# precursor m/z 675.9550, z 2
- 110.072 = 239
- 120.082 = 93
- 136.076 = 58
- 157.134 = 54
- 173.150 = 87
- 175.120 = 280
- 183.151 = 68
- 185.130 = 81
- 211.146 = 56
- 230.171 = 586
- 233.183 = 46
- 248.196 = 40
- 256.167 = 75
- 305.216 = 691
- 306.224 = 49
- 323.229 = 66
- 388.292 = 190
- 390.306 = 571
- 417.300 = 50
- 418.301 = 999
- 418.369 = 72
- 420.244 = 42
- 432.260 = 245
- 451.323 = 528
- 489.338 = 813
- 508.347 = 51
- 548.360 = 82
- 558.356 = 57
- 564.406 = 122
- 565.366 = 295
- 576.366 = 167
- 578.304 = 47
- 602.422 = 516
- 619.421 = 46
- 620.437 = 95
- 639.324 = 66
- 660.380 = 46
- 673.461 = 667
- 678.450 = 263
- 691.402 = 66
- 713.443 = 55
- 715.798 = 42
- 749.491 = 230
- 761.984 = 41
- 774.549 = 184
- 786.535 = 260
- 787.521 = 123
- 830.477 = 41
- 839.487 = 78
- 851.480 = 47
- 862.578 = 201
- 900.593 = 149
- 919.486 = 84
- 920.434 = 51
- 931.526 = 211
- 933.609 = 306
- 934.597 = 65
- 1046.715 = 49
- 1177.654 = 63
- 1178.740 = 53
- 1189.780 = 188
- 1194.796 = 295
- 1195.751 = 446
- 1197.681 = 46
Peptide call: (+304.21)-IALALNK(+304.21)
ID confidence: 0.50
Also possible: (+304.21)-LALALNK(+304.21) [0.50]
Observed mass: 1349.895 Da
Matched peaks, assuming the first: {"int(AL-CO)": 157.134, "int(AL)": 185.130, "int(ALA)": 256.167, "intact tag": 305.216, "a1": 390.306, "b1": 418.301, "y1": 451.323, "b2": 489.338, "y2": 565.366, "b3": 602.422, "b4": 673.461, "y3": 678.450, "y4": 749.491, "y5": 862.578, "b6": 900.593, "y6": 933.609}

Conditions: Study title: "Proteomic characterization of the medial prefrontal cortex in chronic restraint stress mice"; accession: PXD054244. Taxon: Mus musculus. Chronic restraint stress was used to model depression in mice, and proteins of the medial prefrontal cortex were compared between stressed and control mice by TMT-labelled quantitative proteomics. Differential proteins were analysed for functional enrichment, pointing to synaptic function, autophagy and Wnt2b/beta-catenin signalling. The sample: material: medial prefrontal cortex. Protein digestion was performed with trypsin. The spectra were recorded on Orbitrap Fusion Lumos.